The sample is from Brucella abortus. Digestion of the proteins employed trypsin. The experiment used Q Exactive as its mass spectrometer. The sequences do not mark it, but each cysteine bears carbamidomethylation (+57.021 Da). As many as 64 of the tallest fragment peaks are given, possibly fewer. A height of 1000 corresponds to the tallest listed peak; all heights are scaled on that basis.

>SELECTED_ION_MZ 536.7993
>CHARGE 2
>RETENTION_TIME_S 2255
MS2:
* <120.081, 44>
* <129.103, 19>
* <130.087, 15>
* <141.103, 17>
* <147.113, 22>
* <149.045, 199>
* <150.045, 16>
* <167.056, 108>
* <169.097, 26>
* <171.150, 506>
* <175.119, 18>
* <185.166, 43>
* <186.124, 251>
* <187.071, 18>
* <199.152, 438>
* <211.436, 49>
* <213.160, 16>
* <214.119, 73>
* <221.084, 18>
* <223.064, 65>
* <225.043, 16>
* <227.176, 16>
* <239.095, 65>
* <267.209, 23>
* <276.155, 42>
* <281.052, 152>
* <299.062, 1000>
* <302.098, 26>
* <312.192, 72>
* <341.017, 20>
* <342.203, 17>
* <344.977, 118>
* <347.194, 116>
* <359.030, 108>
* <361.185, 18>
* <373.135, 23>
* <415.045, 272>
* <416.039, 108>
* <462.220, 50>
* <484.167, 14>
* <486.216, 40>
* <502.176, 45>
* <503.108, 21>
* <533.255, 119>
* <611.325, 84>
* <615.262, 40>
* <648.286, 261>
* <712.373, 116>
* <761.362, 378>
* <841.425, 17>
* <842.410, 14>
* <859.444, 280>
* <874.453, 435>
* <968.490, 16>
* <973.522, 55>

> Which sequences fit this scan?
VVILDADAEK - confident, 99%

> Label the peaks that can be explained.
129.10 -> y1-H2O+, 130.09 -> y1-NH3+, 147.11 -> y1+, 171.15 -> a2+, 276.16 -> y2+, 302.10 -> int DAD, 342.20 -> int ILD, 347.19 -> y3+, 373.14 -> int DADA, 462.22 -> y4+, 533.26 -> y5+, 648.29 -> y6+, 761.36 -> y7+, 874.45 -> y8+, 973.52 -> y9+
Looks chimeric with: NVFTGLEHR/2 at m/z 536.78, with 175.12 -> y1+, 214.12 -> b2+, 361.19 -> b3+, 611.33 -> y5+, 712.37 -> y6+, 859.44 -> y7+